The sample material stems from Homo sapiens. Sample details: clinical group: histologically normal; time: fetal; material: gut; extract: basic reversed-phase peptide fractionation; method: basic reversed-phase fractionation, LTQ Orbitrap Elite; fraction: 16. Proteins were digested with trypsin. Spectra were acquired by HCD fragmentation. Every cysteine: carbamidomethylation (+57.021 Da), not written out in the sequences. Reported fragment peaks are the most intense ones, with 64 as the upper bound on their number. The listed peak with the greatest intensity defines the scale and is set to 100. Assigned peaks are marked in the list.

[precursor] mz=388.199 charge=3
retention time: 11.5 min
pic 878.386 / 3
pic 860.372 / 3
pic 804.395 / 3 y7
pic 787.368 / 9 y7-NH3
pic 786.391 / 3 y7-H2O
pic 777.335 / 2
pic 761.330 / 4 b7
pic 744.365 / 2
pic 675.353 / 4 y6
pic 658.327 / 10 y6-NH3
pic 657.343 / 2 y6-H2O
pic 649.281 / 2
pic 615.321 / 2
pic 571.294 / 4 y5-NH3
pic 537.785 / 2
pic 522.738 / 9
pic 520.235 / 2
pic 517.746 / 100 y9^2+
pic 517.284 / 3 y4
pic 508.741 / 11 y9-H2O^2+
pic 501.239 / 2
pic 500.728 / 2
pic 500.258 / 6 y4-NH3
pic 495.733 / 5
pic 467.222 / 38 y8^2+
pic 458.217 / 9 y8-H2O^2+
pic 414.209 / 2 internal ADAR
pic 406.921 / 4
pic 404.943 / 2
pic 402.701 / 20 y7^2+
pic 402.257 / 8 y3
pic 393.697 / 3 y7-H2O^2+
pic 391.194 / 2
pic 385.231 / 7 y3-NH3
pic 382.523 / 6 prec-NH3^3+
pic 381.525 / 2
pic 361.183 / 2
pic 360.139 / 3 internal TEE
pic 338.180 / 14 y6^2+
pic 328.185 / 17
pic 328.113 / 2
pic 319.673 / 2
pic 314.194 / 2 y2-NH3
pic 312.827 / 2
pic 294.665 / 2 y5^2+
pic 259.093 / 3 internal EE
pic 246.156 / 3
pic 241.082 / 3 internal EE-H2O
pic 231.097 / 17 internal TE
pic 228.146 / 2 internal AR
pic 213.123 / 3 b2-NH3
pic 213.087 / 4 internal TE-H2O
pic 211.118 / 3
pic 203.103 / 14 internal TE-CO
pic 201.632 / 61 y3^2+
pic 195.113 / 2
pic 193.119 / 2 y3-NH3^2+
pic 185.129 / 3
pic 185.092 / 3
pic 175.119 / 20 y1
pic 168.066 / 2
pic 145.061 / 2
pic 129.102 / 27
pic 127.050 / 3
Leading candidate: KTEESADARR, 99%
Modifications: none; Molecular formula: C45H79N17O19; Calculated mass: 1161.5738 Da; Bonds covered: 8 of 9; Protein match: Laminin subunit beta-1 (LAMB1, P07942); Residues: 1708-1717; Taxon: Homo sapiens